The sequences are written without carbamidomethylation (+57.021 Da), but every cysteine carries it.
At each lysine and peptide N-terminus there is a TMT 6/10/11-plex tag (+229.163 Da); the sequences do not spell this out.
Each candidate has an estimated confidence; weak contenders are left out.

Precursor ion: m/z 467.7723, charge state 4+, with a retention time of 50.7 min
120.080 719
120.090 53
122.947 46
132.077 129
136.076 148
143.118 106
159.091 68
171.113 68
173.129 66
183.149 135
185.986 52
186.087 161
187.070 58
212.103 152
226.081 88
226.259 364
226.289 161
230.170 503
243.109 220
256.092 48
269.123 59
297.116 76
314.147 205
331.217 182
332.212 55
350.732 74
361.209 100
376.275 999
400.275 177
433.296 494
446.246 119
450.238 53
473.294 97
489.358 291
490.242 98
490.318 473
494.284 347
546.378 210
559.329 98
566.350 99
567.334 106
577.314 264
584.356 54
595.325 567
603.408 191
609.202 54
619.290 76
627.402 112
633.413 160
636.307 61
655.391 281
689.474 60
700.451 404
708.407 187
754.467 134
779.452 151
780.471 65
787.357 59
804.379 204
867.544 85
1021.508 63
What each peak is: y1 +K = 376.275 | y2 +N = 490.318 | y3 +L = 603.408 | y4 +P = 700.451 | y4^2 = 350.732 | b1 +T = 331.217 | b2 +Y = 494.284 | b3 +T = 595.325 | b4 +I = 708.407 | b5 +A = 779.452 | y2-NH3 = 473.294 | b3-H2O = 577.314 | a3 = 567.334 | internal AN = 186.087 | internal NQ = 243.109 | internal ANQ = 314.147 | imm F = 120.080 | imm Y = 136.076 | cleaved tag = 230.170
First choice: TYTIANQFPLNK
How sure: 0.99
Not ruled out: none close
Mods: only the fixed ones | Formula: C81[13C]8H140N18[15N]2O23 | Calculated monoisotopic mass: 1867.0609 Da | Intensity explained: 55% | Backbone bonds with an ion: 9 of 11 | From protein: Phenylalanine--tRNA ligase beta subunit (FARSB, Q9NSD9) | Species: Homo sapiens | Residues whose order the peaks leave open: N6-F8

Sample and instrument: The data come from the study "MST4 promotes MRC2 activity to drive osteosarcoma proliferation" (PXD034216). Sample species: Homo sapiens. The sample: strain: SaOS-2; material: osteosarcoma cells; tmt mix: MST4 overexpression and empty vector control, three replicates each. Cleavage enzyme: trypsin. The spectra come from Orbitrap Fusion, and fragmentation was by HCD.